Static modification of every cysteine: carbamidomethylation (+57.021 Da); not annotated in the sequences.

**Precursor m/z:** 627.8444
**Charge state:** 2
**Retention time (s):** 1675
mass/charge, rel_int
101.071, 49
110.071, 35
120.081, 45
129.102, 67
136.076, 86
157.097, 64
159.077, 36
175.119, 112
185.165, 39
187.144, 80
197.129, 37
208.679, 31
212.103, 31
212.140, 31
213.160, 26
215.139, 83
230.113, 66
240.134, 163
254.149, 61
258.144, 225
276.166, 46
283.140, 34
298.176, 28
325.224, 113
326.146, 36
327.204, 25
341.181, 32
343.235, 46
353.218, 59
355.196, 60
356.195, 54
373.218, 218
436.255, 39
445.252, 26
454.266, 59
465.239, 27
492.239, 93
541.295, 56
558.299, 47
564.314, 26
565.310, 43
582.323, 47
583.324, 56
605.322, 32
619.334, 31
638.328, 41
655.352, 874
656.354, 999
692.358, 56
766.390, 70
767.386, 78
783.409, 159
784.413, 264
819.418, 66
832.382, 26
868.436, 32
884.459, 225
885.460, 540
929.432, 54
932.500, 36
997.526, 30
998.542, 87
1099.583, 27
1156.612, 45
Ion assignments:
175.119	y(1) +R
276.166	y(2) +T
373.218	y(3) +P
558.299	y(5) +GQ
655.352	y(6) +P
783.409	y(7) +Q
884.459	y(8) +T
157.097	b(2) +VG
258.144	b(3) +T
356.195	y(3)-17
638.328	y(6)-17
766.390	y(7)-17
240.134	b(3)-18
353.218	b(4)-18
454.266	b(5)-18
582.323	b(6)-18
129.102	a(2)
619.334	precursor-17^2
159.077	internal GT
187.144	internal TL-28
197.129	internal TL-18
212.103	internal TQ-18
215.139	internal TL
230.113	internal TQ
283.140	internal QPG
101.071	imm Q
Call: VGTLTQPGQPTR
Assignment confidence: 99%
Other candidates: n/a
Molecular formula: C53H91N17O18; Theoretical neutral mass: 1253.6728 Da; Protein match: Oxppcycle protein (RAM_14255, A0A9R0U838); Residues whose order the peaks leave open: V1-G2, G8-Q9

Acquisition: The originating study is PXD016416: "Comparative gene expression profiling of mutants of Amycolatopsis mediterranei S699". Sample species: Amycolatopsis mediterranei S699. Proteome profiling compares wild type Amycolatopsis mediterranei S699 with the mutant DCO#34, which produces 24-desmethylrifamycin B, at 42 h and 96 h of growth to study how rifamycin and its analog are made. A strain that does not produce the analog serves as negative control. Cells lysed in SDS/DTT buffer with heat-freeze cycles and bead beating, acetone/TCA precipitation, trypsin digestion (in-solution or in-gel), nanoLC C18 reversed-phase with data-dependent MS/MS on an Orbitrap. The sample: material: cells. The digesting enzyme was trypsin. The experiment used Q Exactive as its mass spectrometer.